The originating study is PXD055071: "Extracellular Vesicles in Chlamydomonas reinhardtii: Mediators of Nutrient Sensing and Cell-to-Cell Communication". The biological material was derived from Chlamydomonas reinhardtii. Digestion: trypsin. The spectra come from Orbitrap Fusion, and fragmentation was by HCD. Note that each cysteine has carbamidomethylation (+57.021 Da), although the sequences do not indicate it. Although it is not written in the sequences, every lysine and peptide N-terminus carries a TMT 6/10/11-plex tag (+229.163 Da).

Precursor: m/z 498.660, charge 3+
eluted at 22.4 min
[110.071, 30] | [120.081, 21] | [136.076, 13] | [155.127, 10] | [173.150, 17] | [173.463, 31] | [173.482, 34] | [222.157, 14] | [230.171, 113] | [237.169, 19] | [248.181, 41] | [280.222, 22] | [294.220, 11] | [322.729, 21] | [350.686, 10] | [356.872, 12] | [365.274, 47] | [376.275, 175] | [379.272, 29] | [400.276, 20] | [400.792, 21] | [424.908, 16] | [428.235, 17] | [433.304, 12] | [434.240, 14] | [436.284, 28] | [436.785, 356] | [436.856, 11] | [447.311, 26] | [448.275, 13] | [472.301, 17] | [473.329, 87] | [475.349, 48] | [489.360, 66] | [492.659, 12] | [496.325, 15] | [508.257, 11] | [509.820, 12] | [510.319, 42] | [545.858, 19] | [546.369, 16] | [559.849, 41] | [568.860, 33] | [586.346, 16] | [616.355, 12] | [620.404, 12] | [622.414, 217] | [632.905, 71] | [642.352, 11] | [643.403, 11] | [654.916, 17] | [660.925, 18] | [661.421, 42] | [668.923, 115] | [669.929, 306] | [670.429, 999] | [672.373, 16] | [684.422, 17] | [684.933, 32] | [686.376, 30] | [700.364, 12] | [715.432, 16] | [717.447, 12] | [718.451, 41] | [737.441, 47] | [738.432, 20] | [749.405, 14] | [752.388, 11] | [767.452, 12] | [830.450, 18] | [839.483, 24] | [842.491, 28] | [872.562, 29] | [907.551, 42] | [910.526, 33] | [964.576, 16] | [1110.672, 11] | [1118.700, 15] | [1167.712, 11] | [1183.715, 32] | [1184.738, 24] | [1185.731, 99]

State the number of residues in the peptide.
7 residues in total.

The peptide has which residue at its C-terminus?
It is lysine (K).

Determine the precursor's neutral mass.
1492.958 Da. Working: subtract the proton mass 1.00728 from the m/z, then multiply by 3.

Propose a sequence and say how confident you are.
KGLDFVK
Match confidence: 99%
Competing matches: none

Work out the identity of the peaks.
mz,ion
120.081,F immonium
230.171,whole tag
294.220,b1 2+
322.729,b2 2+
376.275,y1
379.272,b3 2+
436.785,b4 2+
475.349,y2
492.659,p-H2O 3+
510.319,b5 2+
559.849,b6 2+
622.414,y3
737.441,y4
872.562,b4
907.551,y6
1118.700,b6

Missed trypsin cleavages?
Count: 1. Location: after K1.

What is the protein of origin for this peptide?
malate dehydrogenase (MDH2, P93106), residues 342 to 348.

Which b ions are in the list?
b1, b2, b3, b4, b5 and b6.